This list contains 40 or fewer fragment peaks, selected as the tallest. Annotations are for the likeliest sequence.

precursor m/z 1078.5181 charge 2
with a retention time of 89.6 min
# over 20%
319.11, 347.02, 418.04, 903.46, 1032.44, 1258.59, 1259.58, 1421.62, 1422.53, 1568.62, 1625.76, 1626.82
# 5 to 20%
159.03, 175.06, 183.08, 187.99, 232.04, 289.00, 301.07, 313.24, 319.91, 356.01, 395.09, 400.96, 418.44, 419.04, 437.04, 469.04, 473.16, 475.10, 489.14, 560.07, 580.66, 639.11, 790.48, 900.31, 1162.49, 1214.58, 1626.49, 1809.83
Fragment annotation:
ion	m/z
Imm-W	159.03
y1	175.06
a2	319.11
b2	347.02
b3	418.04
y3	489.14
y6	790.48
y7	903.46
y8	1032.44
y10	1258.59
y10 isotope	1259.58
y11	1421.62
y11 isotope	1422.53
y12	1568.62
y13	1625.76
y15	1809.83
Match: C(+57.02)WALGFYPEEISLTWQR [very high]
PTMs: carbamidomethylation on C1
Monoisotopic mass: 2155.0197 Da
Matched intensity: 60%
Backbone bonds with an ion: 11 of 16
Neutral mass: 2155.022 Da
Order not fixed by the main ion series: C1-W2, P8-E9, S12-T14, W15-Q16

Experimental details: Enzyme used for proteolysis: trypsin. Fragment ions were generated by HCD. Fragment m/z values are accurate only to about 0.5.